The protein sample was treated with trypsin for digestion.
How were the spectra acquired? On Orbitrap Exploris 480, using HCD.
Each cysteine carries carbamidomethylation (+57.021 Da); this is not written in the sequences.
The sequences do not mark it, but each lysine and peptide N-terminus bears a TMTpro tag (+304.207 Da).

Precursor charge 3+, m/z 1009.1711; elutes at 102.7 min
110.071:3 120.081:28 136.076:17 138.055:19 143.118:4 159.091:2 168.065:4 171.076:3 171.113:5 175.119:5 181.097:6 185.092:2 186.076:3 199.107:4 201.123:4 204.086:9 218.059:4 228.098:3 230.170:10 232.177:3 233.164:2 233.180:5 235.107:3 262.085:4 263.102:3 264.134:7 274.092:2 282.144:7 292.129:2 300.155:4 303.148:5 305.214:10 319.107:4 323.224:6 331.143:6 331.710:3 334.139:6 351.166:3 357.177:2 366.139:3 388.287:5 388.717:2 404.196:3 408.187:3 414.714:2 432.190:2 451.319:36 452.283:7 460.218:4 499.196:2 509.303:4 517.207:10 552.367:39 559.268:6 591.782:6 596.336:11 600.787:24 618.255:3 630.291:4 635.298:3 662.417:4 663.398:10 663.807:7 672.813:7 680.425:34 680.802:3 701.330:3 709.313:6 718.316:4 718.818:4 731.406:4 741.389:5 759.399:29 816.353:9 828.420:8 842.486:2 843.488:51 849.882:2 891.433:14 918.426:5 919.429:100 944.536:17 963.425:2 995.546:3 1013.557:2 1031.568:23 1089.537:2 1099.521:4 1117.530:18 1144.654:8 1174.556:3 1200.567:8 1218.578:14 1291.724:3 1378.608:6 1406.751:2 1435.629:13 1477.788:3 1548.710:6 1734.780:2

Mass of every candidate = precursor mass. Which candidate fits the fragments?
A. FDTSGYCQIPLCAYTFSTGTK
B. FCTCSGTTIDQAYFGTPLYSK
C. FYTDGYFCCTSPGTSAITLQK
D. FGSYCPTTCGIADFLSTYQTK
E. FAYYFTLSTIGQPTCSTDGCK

FGSYCPTTCGIADFLSTYQTK, listed as D.

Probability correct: 99%
Fragment matches:
- imm(F), 120.081
- imm(Y), 136.076
- internal GI-CO, 143.118
- internal GI, 171.113
- internal PT-H2O, 181.097
- internal PT, 199.107
- internal LS, 201.123
- internal CG, 218.059
- internal DF-CO, 235.107
- internal TC, 262.085
- internal DF, 263.102
- internal YQ-CO, 264.134
- internal PTT-H2O, 282.144
- internal YQ, 292.129
- internal PTT, 300.155
- cleaved tag, 305.214
- internal TCG, 319.107
- internal CGI, 331.143
- y3-H2O++, 331.710
- internal ADF, 334.139
- internal GIAD, 357.177
- internal TCGI, 432.190
- y1, 451.319
- b1, 452.283
- b2, 509.303
- internal PTTCG, 517.207
- y2, 552.367
- b3, 596.336
- internal PTTCGI, 630.291
- y3-H2O, 662.417
- y3-NH3, 663.398
- y3, 680.425
- a4, 731.406
- b4-H2O, 741.389
- b4, 759.399
- y4, 843.488
- a5, 891.433
- b5, 919.429
- y5, 944.536
- y6-H2O, 1013.557
- y6, 1031.568
- a7, 1089.537
- b7-H2O, 1099.521
- b7, 1117.530
- y7, 1144.654
- b8-H2O, 1200.567
- b8, 1218.578
- y8, 1291.724
- b9, 1378.608
- y9, 1406.751
- b10, 1435.629
- y10, 1477.788
- b11, 1548.710
- b13, 1734.780